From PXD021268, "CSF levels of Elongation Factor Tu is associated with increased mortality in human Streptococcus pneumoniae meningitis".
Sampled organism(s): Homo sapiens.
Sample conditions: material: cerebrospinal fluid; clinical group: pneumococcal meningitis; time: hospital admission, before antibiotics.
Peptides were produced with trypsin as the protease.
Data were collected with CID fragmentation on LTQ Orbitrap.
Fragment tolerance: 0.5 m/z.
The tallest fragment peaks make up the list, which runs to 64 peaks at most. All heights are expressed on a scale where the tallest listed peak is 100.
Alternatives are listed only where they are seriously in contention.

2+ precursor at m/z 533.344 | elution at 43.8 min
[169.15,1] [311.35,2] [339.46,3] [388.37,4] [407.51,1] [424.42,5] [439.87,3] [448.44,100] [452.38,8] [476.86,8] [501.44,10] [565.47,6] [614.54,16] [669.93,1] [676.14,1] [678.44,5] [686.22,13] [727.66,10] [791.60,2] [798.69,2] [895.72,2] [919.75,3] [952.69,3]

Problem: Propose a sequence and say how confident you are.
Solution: LGPALLLLQK
How sure: almost certain, 99%
Other contenders: nothing close

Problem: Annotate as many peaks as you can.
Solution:
mz,ion
311.35,a4
339.46,b4
388.37,y3
424.42,a5
448.44,y8^2
452.38,b5
476.86,y9^2
501.44,y4
565.47,b6
614.54,y5
678.44,b7
727.66,y6
791.60,b8
798.69,y7
895.72,y8
919.75,b9
952.69,y9

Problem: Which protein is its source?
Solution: Matrix metalloproteinase-9 (MMP9, P14780), residues 67 to 76.